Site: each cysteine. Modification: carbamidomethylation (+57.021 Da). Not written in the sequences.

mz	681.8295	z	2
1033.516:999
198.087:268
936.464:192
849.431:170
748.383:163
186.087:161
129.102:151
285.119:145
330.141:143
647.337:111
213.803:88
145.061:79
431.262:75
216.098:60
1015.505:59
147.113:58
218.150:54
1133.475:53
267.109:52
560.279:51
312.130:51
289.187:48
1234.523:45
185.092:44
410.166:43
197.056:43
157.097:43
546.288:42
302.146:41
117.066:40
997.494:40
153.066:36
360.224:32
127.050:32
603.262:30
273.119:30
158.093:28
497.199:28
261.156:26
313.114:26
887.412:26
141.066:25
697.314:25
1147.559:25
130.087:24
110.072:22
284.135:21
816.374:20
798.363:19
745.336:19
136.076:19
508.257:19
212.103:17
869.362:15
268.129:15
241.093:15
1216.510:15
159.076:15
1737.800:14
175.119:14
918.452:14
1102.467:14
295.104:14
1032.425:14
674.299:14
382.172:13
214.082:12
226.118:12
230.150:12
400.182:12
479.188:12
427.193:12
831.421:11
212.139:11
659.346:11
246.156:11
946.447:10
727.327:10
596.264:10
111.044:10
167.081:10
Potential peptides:
- GSANPSTTTDAAAAK	very strong
Modifications: none
Chemical formula: C54H91N17O24
Share of listed intensity explained: 77%
Cleavages seen: 13 of 14
Precursor neutral mass: 1361.644 Da
Cleavage: one end was not made by the enzyme
Order not fixed by the main ion series: G1-S2
What each peak is:
ion	m/z
a2	117.07
b2-H2O	127.05
y1-H2O	129.10
y1-NH3	130.09
SA-H2O internal	141.07
b2	145.06
y1	147.11
PS-CO internal	157.10
AN-CO internal	158.09
SA internal	159.08
PS-H2O internal	167.08
PS internal	185.09
AN internal	186.09
b3-H2O	198.09
NP internal	212.10
b3	216.10
y2	218.15
SAN internal	273.12
y3	289.19
a4	302.15
b4-H2O	312.13
b4-NH3	313.11
b4	330.14
y4	360.22
NPST internal	400.18
b5-NH3	410.17
b5	427.19
y5	431.26
b6-NH3	497.20
y11-H2O²⁺	508.26
y6	546.29
PSTTTD internal	603.26
y7	647.34
y8	748.38
y9-H2O	831.42
y9	849.43
y10-H2O	918.45
y10	936.46
y11-H2O	1015.51
y11	1033.52
y12	1147.56

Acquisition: organism=Nicotiana benthamiana. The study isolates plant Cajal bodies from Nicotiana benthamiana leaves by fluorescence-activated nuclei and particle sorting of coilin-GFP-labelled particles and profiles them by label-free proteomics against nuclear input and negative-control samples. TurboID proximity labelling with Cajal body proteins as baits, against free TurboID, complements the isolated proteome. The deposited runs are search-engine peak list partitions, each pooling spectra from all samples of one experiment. Experimental condition: material: leaf; extract: streptavidin-enriched biotinylated proteins; treatment: biotin labelling; method: Q Exactive HF, top7; pooled peak list. Proteolysis was carried out with trypsin. Charge deconvolution was applied to those fragments whose charge was readable.